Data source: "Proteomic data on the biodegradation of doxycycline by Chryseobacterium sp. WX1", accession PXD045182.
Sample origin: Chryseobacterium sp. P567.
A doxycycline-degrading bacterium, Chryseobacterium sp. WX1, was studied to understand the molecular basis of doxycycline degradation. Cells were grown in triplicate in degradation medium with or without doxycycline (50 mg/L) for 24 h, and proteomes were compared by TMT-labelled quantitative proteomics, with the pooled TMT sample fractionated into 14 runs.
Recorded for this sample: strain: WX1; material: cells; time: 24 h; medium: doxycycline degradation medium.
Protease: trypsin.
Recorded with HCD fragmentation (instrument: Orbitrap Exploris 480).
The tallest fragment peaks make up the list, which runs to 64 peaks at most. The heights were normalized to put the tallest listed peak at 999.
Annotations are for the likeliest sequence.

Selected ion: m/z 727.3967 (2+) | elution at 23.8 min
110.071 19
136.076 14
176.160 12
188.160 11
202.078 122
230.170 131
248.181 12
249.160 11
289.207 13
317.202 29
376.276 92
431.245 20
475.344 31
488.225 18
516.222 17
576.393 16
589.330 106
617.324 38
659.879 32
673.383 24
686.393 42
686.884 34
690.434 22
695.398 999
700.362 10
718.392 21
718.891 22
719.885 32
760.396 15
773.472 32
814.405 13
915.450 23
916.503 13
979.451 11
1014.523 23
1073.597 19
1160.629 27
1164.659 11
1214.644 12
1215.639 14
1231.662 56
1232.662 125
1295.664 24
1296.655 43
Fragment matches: 376.276: y1 +K(+229.16), 475.344: y2 +V, 576.393: y3 +T, 690.434: y4 +N, 317.202: b1 +(+229.16)-S, 431.245: b3 +GG, 617.324: b4 +W, 979.451: b7 +M(+15.99)NT, 773.472: y5-64, 1073.597: y8-64, 700.362: b5-64, 814.405: b6-64, 915.450: b7-64, 1014.523: b8-64, 289.207: a1, 589.330: a4, 695.398: precursor-64(2+), 718.392: precursor-18(2+), 230.170: intact tag, 718.891: precursor-18(2+) isotope
Best hit: (+229.16)-SGGWM(+15.99)NTVK(+229.16) (prob. 90%)
Modifications: a TMT 6/10/11-plex tag on the N-terminus, oxidation on M5 and a TMT 6/10/11-plex tag on K9 | Elemental formula: C58[13C]8H106N14[15N]2O18S | Bonds covered: 7 of 8 | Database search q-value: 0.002 | Neutral mass: 1452.779 Da | Residues whose order the peaks leave open: none